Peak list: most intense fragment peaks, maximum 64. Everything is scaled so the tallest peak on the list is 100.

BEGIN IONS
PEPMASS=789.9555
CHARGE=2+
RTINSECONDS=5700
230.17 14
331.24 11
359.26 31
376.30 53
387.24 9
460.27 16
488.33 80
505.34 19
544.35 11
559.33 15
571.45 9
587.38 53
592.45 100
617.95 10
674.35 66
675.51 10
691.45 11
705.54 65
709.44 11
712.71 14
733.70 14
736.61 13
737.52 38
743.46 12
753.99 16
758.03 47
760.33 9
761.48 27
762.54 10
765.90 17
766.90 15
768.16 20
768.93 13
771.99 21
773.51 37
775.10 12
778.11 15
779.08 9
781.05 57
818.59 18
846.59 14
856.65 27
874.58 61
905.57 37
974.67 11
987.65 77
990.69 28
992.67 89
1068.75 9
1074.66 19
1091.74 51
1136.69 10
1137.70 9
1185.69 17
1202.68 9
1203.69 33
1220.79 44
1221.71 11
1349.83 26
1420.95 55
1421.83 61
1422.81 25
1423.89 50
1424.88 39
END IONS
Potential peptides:
* (tmt)-EEVSSLISEK(tmt) (confidence 99%)
Chemical formula: C63[13C]8H121N13[15N]2O24
Monoisotopic mass: 1577.8918 Da
Share of listed intensity explained: 60%
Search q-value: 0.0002
Source protein: Protein fem-1 homolog C (FEM1C, Q96JP0)
Protein's organism: Homo sapiens
Observed mass: 1577.896 Da
Order not shown by the fragments: none
Labelled peaks:
a1: 331.24
b1: 359.26
y1: 376.30
a2: 460.27
b2: 488.33
y2: 505.34
a3: 559.33
b3: 587.38
y3: 592.45
b4: 674.35
b4 13C: 675.51
y4: 705.54
b5-H2O: 743.46
b5: 761.48
b5 13C: 762.54
prec-H2O(2+): 781.05
y5: 818.59
a6: 846.59
b6: 874.58
y6: 905.57
y7-H2O: 974.67
b7: 987.65
y7: 992.67
b8: 1074.66
y8: 1091.74
b9-H2O: 1185.69
b9: 1203.69
y9: 1220.79
y9 13C: 1221.71

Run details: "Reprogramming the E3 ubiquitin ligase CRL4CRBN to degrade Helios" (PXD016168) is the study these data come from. The sample was prepared from Homo sapiens. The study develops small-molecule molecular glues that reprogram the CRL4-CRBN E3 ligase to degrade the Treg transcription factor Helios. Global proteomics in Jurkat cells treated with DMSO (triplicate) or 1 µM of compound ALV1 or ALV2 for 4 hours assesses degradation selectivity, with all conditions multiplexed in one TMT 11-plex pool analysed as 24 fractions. The sample: run type: fraction series; strain: Jurkat; material: cells; health: T-cell acute lymphoblastic leukemia cell line; time: 4 hours; tmt channels: vehicle (DMSO) x3, ALV1 1 µM, ALV2 1 µM; fraction: 17. Digest: trypsin. Instrument used: Orbitrap Fusion Lumos. Fragmentation used: CID. Fragments were measured at unit resolution, so match them within 0.5 m/z.